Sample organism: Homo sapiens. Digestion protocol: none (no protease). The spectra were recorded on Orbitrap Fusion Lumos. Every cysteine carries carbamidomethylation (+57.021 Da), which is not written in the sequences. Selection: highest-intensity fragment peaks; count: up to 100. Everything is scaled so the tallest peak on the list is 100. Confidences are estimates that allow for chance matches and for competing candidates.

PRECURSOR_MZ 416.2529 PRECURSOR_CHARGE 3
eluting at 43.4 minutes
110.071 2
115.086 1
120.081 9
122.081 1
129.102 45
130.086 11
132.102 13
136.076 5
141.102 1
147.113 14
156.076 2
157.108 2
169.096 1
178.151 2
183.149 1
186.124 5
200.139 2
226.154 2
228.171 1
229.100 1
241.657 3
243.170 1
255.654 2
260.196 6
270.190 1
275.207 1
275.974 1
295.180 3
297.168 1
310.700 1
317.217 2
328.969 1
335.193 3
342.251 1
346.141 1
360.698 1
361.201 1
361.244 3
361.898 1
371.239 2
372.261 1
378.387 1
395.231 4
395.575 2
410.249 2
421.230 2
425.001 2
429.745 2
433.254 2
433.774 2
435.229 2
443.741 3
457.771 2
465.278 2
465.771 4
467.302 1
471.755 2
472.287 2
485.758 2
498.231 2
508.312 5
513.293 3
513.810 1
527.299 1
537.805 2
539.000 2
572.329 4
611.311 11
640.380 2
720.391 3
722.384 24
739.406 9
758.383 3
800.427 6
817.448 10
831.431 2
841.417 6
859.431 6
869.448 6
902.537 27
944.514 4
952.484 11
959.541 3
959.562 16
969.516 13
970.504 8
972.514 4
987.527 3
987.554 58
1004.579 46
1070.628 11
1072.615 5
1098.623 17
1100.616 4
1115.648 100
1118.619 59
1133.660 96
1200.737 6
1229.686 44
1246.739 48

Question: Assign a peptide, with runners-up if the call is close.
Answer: RIYRPMIGKL
Confidence in the match: 99%

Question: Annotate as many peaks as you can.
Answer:
ion	m/z
y1	132.102
y2	260.196
y3	317.217
b2	270.190
b3	433.254
b4^2	295.180
b6	817.448
b7^2	465.771
b8	987.554
b9	1115.648
y2-17	243.170
b4-17	572.329
b5-17^2	335.193
b6-17	800.427
b9-17	1098.623
a8	959.562
prec-18^3	410.249
prec	1246.739
int(PMIGK)	527.299
imm(Y)	136.076

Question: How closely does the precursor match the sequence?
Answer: The m/z should be 416.2533 in theory, so the error is -0.9 ppm.

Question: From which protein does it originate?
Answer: 2-5A-dependent ribonuclease (RNASEL, Q05823), residues 352 to 361.

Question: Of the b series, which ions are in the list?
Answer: b2, b3, b4, b6, b7, b8 and b9.